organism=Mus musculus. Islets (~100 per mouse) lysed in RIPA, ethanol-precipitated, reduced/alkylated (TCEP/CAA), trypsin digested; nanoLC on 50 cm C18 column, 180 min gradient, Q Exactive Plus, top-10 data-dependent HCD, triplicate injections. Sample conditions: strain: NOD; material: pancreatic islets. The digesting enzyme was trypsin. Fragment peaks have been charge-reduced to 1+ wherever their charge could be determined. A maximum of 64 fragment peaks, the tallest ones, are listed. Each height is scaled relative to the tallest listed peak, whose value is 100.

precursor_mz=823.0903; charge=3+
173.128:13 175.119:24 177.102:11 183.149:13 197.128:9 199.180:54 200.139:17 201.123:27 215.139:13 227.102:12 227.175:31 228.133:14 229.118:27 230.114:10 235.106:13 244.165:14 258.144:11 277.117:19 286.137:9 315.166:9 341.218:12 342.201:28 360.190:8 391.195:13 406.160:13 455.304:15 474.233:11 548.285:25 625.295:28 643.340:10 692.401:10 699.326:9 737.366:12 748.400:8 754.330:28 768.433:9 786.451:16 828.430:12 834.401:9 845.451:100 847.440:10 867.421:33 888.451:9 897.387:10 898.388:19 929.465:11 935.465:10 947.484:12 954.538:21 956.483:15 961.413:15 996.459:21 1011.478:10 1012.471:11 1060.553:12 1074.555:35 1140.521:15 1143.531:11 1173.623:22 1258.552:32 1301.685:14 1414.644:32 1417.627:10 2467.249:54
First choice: [Carbamidomethyl]-KVAVPFSPAVGVDFELESFSER [55%]; alternatively K[Carbamidomethyl]VAVPFSPAVGVDFELESFSER [15%]
These differ only in where the modification sits.
What each peak is (first sequence):
* 2467.249 = precursor+
* 867.421 = y7+
* 1258.552 = y10+
* 1414.644 = y12+
* 625.295 = y5+
* 754.330 = y6+
* 175.119 = y1+
* 954.538 = b9+
* 996.459 = y8+
* 786.451 = b7+
* 455.304 = b4+
* 956.483 = b18-H2O++
* 228.133 = int(AVG)
* 391.195 = y3+
* 1143.531 = y9+
* 768.433 = b7-H2O+